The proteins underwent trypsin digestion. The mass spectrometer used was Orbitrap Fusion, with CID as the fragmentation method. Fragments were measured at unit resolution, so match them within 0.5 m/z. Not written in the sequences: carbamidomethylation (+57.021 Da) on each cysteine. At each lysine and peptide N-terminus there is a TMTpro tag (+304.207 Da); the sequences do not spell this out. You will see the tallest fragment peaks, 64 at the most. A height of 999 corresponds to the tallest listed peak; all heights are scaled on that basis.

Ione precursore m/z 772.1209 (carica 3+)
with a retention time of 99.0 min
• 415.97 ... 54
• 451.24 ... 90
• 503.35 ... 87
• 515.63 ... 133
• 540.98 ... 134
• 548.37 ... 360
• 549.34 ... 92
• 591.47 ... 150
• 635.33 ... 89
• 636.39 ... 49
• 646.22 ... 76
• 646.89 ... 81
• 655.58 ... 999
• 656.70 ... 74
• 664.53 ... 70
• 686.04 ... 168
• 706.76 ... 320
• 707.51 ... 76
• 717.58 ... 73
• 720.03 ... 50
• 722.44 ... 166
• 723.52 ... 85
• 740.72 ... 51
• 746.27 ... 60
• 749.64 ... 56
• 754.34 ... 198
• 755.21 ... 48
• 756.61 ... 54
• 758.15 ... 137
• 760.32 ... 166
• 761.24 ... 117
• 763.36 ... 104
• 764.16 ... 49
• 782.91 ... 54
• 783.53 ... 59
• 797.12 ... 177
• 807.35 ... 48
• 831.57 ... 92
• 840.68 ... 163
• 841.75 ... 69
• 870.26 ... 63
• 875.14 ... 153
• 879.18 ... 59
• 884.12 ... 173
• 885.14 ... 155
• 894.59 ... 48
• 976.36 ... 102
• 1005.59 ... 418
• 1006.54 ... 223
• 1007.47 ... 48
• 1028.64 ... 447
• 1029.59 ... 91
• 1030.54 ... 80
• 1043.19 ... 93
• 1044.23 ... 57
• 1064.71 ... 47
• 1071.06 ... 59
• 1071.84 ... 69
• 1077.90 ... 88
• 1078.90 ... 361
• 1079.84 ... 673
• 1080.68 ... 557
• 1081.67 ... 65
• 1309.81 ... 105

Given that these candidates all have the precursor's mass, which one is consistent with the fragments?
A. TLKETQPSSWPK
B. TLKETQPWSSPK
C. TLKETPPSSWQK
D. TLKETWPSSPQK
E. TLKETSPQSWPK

B, peptide TLKETQPWSSPK. In terms of matched b and y ions, the counts are 10 for A, 14 for B, 4 for C, 5 for D and 7 for E.

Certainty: very strong, 99%
Peaks accounted for: 451.24 [y1], 503.35 [y6^2], 540.98 [b4^2], 548.37 [y2], 549.34 [y2 iso1], 591.47 [b5^2], 635.33 [y3], 636.39 [y3 iso1], 646.89 [b6-NH3^2 or b6-H2O^2], 655.58 [b6^2], 722.44 [y4], 723.52 [y4 iso1], 797.12 [b8^2], 831.57 [b9-H2O^2], 840.68 [b9^2], 875.14 [b10-H2O^2], 884.12 [b10^2], 1005.59 [y6], 1006.54 [y6 iso1], 1309.81 [b6]